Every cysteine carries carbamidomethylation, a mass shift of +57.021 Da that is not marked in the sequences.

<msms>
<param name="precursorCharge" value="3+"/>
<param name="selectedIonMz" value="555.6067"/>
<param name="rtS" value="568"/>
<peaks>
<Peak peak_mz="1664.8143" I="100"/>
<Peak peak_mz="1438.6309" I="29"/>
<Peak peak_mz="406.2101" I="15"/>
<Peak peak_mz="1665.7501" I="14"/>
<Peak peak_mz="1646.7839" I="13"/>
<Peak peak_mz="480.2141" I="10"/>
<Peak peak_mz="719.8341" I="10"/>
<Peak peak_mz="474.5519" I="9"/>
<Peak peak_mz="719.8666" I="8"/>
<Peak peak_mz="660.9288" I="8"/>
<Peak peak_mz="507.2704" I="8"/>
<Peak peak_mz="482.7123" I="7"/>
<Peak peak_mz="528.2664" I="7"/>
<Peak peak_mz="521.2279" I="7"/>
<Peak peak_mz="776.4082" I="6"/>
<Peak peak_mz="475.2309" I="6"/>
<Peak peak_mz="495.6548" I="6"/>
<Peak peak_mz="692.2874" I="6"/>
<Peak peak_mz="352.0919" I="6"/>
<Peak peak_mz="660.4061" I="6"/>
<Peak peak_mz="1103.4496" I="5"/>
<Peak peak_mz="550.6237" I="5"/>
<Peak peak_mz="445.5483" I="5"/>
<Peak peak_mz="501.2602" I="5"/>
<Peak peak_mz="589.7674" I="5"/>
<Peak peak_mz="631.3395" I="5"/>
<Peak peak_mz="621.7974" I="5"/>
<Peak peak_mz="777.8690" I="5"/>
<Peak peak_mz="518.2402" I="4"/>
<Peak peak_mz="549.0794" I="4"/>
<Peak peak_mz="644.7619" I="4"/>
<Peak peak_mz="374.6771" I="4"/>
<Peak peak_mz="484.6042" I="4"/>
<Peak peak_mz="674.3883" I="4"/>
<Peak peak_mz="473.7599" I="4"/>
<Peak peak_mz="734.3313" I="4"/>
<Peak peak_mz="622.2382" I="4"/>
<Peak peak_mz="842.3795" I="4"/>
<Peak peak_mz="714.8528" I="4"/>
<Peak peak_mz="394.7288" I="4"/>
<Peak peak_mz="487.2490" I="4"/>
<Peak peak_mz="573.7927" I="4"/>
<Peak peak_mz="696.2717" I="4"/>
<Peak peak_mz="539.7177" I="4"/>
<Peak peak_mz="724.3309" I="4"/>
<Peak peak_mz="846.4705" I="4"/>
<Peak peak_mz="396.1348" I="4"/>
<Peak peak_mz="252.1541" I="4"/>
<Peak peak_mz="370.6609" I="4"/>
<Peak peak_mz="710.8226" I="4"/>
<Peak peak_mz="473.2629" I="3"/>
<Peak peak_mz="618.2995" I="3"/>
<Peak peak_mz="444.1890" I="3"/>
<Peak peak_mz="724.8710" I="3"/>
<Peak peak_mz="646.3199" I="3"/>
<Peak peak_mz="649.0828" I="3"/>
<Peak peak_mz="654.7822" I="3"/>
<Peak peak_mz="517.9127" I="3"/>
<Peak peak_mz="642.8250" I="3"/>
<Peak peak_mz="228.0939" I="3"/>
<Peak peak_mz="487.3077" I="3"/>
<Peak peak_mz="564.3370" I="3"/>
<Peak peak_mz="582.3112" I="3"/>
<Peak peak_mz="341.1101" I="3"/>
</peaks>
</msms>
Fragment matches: 394.7288 -> b7++, 406.2101 -> y4, 482.7123 -> y10++, 507.2704 -> b10-NH3++, 521.2279 -> y5, 621.7974 -> b12-NH3++, 692.2874 -> y7, 710.8226 -> y14-H2O++, 719.8341 -> y14++, 1438.6309 -> y14
Candidates: {"LISHLHSGQGNDGSSR": 0.90}
Modifications: none; Elemental formula: C67H109N25O25; Monoisotopic mass: 1663.8026 Da; Precursor error: -2.6 ppm; Share of listed intensity explained: 21%; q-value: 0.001

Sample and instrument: Protease used: trypsin. Note that the data were acquired on autoflex with CID fragmentation.